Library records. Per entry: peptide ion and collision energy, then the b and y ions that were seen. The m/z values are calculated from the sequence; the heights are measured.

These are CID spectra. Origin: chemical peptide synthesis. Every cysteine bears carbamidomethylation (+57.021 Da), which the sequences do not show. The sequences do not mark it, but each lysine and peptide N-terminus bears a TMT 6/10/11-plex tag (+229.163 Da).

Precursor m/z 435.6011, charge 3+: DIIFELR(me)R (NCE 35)
175.1190 : 32 = y1
229.6635 : 100 = y3++
294.1848 : 4 = y4++
345.2357 : 32 = y2
367.7190 : 12 = y5++
424.2610 : 5 = y6++
458.3198 : 52 = y3
480.8031 : 52 = y7++
565.8422 : 53 = b7++
571.3653 : 60 = b3
587.3624 : 5 = y4
718.4337 : 19 = b4
734.4308 : 4 = y5
847.5148 : 44 = y6
960.5604 : 8 = b6

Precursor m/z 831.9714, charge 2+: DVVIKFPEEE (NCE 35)
345.1971 : 45 = b1
444.2656 : 36 = b2
503.1984 : 17 = y4
504.2660 : 4 = y6++
507.3416 : 34 = b5++
543.3340 : 52 = b3
580.8758 : 86 = b6++
629.4022 : 9 = b7++
650.2668 : 17 = y5
656.4180 : 32 = b4
659.8764 : 2 = y9++
693.9235 : 46 = b8++
758.4448 : 100 = b9++
1007.5247 : 46 = y6
1013.6760 : 29 = b5
1120.6088 : 32 = y7
1160.7444 : 28 = b6
1219.6771 : 22 = y8
1318.7456 : 14 = y9

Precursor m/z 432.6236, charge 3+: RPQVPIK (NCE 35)
193.6393 : 2 = b1++
242.1657 : 2 = b2++
245.1835 : 2 = y2++
293.7099 : 43 = y3++
306.1950 : 19 = b3++
343.2441 : 7 = y4++
355.7292 : 20 = b4++
376.2757 : 46 = y1
386.2713 : 10 = b1
404.2556 : 18 = b5++
407.2734 : 4 = y5++
455.7998 : 5 = y6++
460.7976 : 6 = b6++
483.3241 : 10 = b2
489.3598 : 28 = y2
586.4125 : 100 = y3
611.3827 : 5 = b3
685.4810 : 5 = y4
710.4510 : 10 = b4
910.5923 : 2 = y6
920.5879 : 2 = b6

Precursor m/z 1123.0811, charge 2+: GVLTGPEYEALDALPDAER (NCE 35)
375.1987 : 22 = y3
386.2601 : 16 = b2
490.2256 : 1 = y4
499.3441 : 22 = b3
500.2589 : 3 = y9++
587.2784 : 26 = y5
600.3918 : 18 = b4
657.4133 : 13 = b5
700.3624 : 7 = y6
754.4661 : 3 = b6
771.3995 : 100 = y7
883.5087 : 21 = b7
886.4265 : 13 = y8
999.5106 : 7 = y9
1046.5720 : 9 = b8
1070.5476 : 18 = y10
1175.6146 : 20 = b9
1199.5902 : 7 = y11
1246.6517 : 9 = b10
1359.7357 : 12 = b11
1362.6536 : 17 = y12
1474.7627 : 83 = b12
1491.6962 : 1 = y13
1545.7998 : 19 = b13
1588.7489 : 21 = y14
1645.7704 : 35 = y15
1658.8839 : 34 = b14
1746.8181 : 23 = y16
1859.9021 : 15 = y17
1870.9636 : 20 = b16
1958.9706 : 2 = y18

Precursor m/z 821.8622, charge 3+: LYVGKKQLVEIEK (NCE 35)
343.2543 : 20 = b1
376.2757 : 40 = y1
505.3183 : 25 = y2
506.3176 : 35 = b2
510.3363 : 3 = b5++
544.3317 : 5 = y7++
605.3860 : 21 = b3
618.4024 : 42 = y3
662.4075 : 7 = b4
688.9653 : 32 = b6++
722.9606 : 13 = y8++
747.4450 : 52 = y4
752.9946 : 72 = b7++
809.5366 : 48 = b8++
846.5134 : 50 = y5
859.0708 : 49 = b9++
901.5895 : 20 = y9++
923.5921 : 100 = b10++
930.1003 : 51 = y10++
959.5975 : 27 = y6
979.6345 : 71 = y11++
1019.6653 : 11 = b5
1044.6554 : 60 = b12++
1061.1661 : 92 = y12++
1087.6560 : 11 = y7
1376.9232 : 2 = b6
1444.9139 : 3 = y8
1504.9818 : 3 = b7
1618.0659 : 2 = b8
1717.1343 : 2 = b9
1802.1719 : 2 = y9
1846.1769 : 2 = b10

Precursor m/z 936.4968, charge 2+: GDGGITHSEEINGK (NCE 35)
376.2757 : 11 = y1
402.2186 : 83 = b2
433.2972 : 28 = y2
459.2401 : 11 = b3
516.2615 : 39 = b4
547.3401 : 44 = y3
629.3456 : 44 = b5
660.4242 : 39 = y4
730.3933 : 39 = b6
735.8911 : 22 = y12++
789.4668 : 44 = y5
793.4046 : 6 = y13++
867.4522 : 39 = b7
918.5094 : 100 = y6
954.4843 : 11 = b8
1005.5414 : 89 = y7
1083.5269 : 33 = b9
1142.6003 : 61 = y8
1212.5695 : 39 = b10
1243.6479 : 67 = y9
1325.6534 : 28 = b11
1413.7535 : 6 = y11
1439.6964 : 22 = b12
1470.7750 : 89 = y12
1496.7179 : 11 = b13

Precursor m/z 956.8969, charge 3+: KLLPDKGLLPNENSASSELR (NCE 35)
288.2030 : 8 = y2
294.2177 : 1 = b1++
350.7597 : 2 = b2++
407.3018 : 5 = b3++
417.2456 : 1 = y3
432.2145 : 1 = y8++
455.8281 : 1 = b4++
504.2776 : 2 = y4
513.3416 : 11 = b5++
587.4281 : 24 = b1
591.3097 : 3 = y5
602.2836 : 4 = y11++
658.8257 : 4 = y12++
662.3468 : 4 = y6
691.9706 : 12 = b6++
700.5121 : 19 = b2
715.3677 : 3 = y13++
720.4813 : 28 = b7++
743.8784 : 1 = y14++
749.3788 : 7 = y7
777.0233 : 88 = b8++
813.5963 : 35 = b3
833.5654 : 74 = b9++
863.4218 : 21 = y8
882.0917 : 5 = b10++
910.6490 : 4 = b4
922.5074 : 98 = y15++
939.1132 : 17 = b11++
980.0209 : 3 = y16++
992.4644 : 5 = y9
1003.6345 : 17 = b12++
1025.6759 : 98 = b5
1028.5472 : 29 = y17++
1060.6560 : 9 = b13++
1085.0892 : 11 = y18++
1104.1720 : 5 = b14++
1106.5072 : 6 = y10
1139.6906 : 6 = b15++
1141.6313 : 14 = y19++
1183.2065 : 4 = b16++
1203.5601 : 100 = y11
1226.7225 : 4 = b17++
1291.2439 : 31 = b18++
1316.6440 : 19 = y12
1347.7859 : 22 = b19++
1429.7281 : 4 = y13
1439.9553 : 1 = b7
1486.7496 : 7 = y14
1553.0393 : 3 = b8
1666.1234 : 6 = b9
1844.0074 : 4 = y15